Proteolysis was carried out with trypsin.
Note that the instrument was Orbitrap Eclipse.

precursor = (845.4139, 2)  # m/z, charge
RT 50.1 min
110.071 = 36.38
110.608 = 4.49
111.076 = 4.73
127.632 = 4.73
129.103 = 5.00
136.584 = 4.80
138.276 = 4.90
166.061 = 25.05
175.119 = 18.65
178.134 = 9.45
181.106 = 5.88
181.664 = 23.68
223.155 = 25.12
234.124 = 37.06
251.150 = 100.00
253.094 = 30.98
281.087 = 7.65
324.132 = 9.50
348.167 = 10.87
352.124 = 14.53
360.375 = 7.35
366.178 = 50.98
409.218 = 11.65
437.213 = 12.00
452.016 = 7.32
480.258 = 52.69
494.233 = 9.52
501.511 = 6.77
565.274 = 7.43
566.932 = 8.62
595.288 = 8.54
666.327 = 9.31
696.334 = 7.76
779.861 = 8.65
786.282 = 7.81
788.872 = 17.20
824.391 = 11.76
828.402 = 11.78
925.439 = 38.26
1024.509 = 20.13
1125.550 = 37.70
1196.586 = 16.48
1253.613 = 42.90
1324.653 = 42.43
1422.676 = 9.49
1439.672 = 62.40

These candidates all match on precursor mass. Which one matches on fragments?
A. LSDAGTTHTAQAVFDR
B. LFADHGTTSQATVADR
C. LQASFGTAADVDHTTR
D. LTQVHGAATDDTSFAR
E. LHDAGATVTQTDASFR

The answer is E, LHDAGATVTQTDASFR.

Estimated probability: 0.99
Assigned peaks: 251.15 is b2+, 1439.67 is y14+, 480.26 is y4+, 366.18 is b3+, 1253.61 is y12+, 1324.65 is y13+, 925.44 is y8+, 1125.55 is y10+, 110.07 is H immonium, 253.09 is internal-HD, 223.16 is a2+, 1024.51 is y9+, 175.12 is y1+, 788.87 is y15++, 1196.59 is y11+, 437.21 is b4+, 824.39 is y7+, 409.22 is y3+, 348.17 is b3-H2O+, 494.23 is b5+, 324.13 is internal-HDA, 666.33 is b7+, 779.86 is y15-H2O++, 595.29 is y5+, 696.33 is y6+, 565.27 is b6+, 111.08 is H immonium isotope